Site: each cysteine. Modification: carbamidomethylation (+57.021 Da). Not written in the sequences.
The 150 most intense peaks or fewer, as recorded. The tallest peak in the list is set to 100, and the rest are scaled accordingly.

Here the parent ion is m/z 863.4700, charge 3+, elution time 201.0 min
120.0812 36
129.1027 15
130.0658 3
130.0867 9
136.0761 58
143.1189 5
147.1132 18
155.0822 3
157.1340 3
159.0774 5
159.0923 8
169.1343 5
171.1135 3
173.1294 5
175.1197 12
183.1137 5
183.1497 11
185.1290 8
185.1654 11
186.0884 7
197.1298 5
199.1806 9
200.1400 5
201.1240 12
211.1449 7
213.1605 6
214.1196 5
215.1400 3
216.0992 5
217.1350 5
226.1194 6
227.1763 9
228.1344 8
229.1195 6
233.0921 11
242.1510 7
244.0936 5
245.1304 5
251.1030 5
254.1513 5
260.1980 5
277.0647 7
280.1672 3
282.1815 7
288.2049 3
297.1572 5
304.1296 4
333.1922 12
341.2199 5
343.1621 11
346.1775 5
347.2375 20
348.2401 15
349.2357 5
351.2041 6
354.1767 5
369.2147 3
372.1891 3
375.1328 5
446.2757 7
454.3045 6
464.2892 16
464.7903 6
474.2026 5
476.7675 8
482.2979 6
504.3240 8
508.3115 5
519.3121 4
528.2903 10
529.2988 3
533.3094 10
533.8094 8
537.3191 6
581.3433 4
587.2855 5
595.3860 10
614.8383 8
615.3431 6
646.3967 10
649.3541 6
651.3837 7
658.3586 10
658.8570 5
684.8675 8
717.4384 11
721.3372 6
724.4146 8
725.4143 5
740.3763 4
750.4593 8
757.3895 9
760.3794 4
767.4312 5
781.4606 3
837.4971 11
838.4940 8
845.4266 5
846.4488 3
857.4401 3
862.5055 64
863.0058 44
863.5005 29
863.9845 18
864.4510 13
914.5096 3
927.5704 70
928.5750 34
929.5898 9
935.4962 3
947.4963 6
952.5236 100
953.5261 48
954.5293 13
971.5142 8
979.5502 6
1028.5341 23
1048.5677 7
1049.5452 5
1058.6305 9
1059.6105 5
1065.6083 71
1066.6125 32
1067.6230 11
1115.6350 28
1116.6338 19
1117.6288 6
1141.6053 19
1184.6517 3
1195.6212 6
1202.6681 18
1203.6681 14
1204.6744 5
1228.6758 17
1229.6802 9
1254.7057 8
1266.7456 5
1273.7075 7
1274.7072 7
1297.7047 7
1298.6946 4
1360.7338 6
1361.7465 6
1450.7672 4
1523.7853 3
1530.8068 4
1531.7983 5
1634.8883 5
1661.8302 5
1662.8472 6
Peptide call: [Carbamyl]-AASVRPVLDIYSASGMPLASLLWK, confident
Modified residues: carbamylation on the N-terminus
Theoretical neutral mass: 2587.3832 Da
Matched intensity: 63%
Protein match: Vacuolar protein sorting-associated protein 16 homolog (VPS16, Q9H269)
Location: 59-82
Precursor neutral mass: 2587.388 Da
Peak identities:
- y1-H2O, 129.10
- y1-NH3, 130.09
- imm Y, 136.08
- y1, 147.11
- internal LA-CO, 157.13
- internal AS, 159.08
- imm W, 159.09
- internal PV-CO, 169.13
- internal SL-CO, 173.13
- internal SL-H2O, 183.11
- internal PL-CO, 183.15
- internal LA, 185.13
- internal VL-CO, 185.17
- b2, 186.09
- internal PV, 197.13
- internal LL-CO, 199.18
- internal SL, 201.12
- internal PL, 211.14
- internal VL, 213.16
- internal ASG, 216.10
- internal LL, 227.18
- internal LD, 229.12
- internal YS-H2O, 233.09
- internal YS, 251.10
- internal PLA, 282.18
- y2, 333.19
- b4-H2O, 354.18
- internal PLAS, 369.21
- b4, 372.19
- y3, 446.28
- y8^2+, 464.29
- y8^2+ isotope, 464.79
- b9^2+, 476.77
- internal PLASL, 482.30
- b5, 528.29
- b5 isotope, 529.30
- b10^2+, 533.31
- b10^2+ isotope, 533.81
- internal PLASLL, 595.39
- b11^2+, 614.84
- b11^2+ isotope, 615.34
- y5, 646.40
- b12-H2O^2+, 649.35
- b12^2+, 658.36
- b12^2+ isotope, 658.86
- b13-H2O^2+, 684.87
- y6, 717.44
- b7, 724.41
- b7 isotope, 725.41
- b15-NH3^2+, 757.39
- b8, 837.50
- b8 isotope, 838.49
- y8, 927.57
- y8 isotope, 928.58
- b9-NH3, 935.50
- b9, 952.52
- b9 isotope, 953.53
- b9 2nd isotope, 954.53
- b10, 1065.61
- b10 isotope, 1066.61
- b10 2nd isotope, 1067.62
- y10, 1115.64
- y10 isotope, 1116.63
- y10 2nd isotope, 1117.63
- y11-H2O, 1184.65
- y11, 1202.67
- y11 isotope, 1203.67
- y11 2nd isotope, 1204.67
- b11, 1228.68
- b11 isotope, 1229.68
- y12, 1273.71
- y12 isotope, 1274.71
- b12-H2O, 1297.70
- y13, 1360.73
- y13 isotope, 1361.75
- y14, 1523.79
- b15, 1530.81
- b15 isotope, 1531.80
- b16, 1661.83
- b16 isotope, 1662.85

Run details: Origin (species): Homo sapiens. Sample conditions: run type: fraction series; strain: HEK293; material: cells; dose: 250 µg peptide; fraction: 05. Digestion enzyme: trypsin. The experiment used HCD for fragmentation.